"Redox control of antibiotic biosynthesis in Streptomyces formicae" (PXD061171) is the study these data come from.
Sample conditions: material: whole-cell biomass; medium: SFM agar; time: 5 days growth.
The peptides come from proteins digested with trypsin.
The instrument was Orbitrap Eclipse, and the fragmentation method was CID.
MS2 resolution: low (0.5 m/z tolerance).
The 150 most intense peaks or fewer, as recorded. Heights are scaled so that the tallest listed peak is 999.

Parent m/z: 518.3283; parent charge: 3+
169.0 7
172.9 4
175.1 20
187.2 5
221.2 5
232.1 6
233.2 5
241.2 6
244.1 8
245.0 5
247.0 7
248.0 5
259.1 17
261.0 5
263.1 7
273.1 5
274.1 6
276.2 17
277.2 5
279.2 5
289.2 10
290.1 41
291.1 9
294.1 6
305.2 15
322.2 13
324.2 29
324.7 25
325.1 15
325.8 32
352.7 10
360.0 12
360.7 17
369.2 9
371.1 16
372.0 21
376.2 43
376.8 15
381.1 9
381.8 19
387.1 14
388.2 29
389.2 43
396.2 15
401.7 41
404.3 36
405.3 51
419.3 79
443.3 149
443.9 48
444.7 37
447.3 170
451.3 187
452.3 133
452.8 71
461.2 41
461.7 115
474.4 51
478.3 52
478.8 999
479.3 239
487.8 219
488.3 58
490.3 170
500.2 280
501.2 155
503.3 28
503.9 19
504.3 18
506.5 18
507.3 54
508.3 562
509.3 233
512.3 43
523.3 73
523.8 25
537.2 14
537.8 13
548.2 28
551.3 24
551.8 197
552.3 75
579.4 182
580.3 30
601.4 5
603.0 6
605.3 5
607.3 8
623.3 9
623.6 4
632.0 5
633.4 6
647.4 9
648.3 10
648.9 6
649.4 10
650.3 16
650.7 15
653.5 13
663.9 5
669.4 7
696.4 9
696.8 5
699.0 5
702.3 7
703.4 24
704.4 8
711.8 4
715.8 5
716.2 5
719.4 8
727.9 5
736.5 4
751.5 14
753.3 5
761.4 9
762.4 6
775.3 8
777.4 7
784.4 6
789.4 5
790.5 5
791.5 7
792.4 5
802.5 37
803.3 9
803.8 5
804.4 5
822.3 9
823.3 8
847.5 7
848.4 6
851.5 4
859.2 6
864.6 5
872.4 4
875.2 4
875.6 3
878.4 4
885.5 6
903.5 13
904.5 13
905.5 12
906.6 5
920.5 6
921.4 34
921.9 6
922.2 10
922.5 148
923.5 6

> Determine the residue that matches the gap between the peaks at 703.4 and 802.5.
gap=99.1; residue=valine (V); residue mass=99.1

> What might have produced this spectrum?
#1 [+304.2071]-VWLVTAAGK[+304.2071]: 99%

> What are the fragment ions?
325.8: y4++
401.7: b4++
404.3: b1
443.3: b5-H2O++
451.3: y1
478.8: b6-H2O++
487.8: b6++
490.3: y2-H2O
508.3: y2
509.3: y2 isotope
551.8: b8++
579.4: y3
580.3: y3 isotope
703.4: b3
704.4: b3 isotope
802.5: b4
803.3: b4 isotope

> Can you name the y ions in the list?
y1, y2, y3 and y4.